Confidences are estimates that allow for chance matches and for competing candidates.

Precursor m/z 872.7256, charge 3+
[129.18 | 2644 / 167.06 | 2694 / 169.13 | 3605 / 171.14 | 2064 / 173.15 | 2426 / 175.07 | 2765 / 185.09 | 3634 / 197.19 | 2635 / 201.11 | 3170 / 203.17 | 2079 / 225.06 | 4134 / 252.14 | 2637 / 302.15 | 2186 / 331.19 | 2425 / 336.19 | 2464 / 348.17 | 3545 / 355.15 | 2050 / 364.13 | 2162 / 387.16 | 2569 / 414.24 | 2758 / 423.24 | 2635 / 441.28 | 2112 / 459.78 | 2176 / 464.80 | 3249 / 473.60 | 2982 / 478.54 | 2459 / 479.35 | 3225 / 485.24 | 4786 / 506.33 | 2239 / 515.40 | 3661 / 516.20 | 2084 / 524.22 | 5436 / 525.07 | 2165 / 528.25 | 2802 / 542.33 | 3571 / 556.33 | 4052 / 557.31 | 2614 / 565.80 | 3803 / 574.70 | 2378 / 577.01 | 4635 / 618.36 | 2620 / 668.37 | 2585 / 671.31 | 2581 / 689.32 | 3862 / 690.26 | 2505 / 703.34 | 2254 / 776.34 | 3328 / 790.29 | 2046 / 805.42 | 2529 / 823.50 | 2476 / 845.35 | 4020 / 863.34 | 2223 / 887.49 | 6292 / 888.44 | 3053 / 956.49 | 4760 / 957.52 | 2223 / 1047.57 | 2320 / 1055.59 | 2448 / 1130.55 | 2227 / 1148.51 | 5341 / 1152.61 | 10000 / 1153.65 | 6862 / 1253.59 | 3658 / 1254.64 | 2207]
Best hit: HSSETFSSTTTVTPVS(+79.97)PSFAHNSK
Estimated confidence: 95%
Close rivals: none
Modifications: phosphorylation on S16
Molecular formula: C109H167N30O43P
Monoisotopic mass: 2615.1541 Da
Mass error: +0.3 ppm
Bond coverage: 11 of 23
Protein match: Insulin receptor substrate 2 (Irs2, P81122)
Residues: 1136-1159
Precursor neutral mass: 2615.155 Da
Residues the ladder does not order: H1-S2, S3-E4, T9-S16, N22-K24
Labelled peaks: 129.18 -> y1-H2O+ | 197.19 -> a2+ | 225.06 -> b2+ | 331.19 -> y3-NH3+ | 348.17 -> y3+ | 423.24 -> b4-H2O+ or b8-H2O++ | 441.28 -> b4+ | 485.24 -> y4+ | 524.22 -> b5-H2O+ | 525.07 -> b5-H2O+ 13C | 542.33 -> b5+ | 556.33 -> y5+ | 671.31 -> b6-H2O+ | 689.32 -> b6+ | 703.34 -> y6+ | 776.34 -> b7+ or y14++ | 790.29 -> y7+ | 845.35 -> b8-H2O+ | 863.34 -> b8+ | 887.49 -> y8+ | 888.44 -> y8+ 13C | 956.49 -> y9-H3PO4+ | 1055.59 -> y10-H3PO4+ | 1148.51 -> b11-H2O+ | 1152.61 -> y11-H3PO4+ | 1153.65 -> y11-H3PO4+ 13C

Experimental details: Organism of origin: Mus musculus. Mass spectrometer: Orbitrap Fusion Lumos. Expect fragment mass errors of up to 0.5 m/z.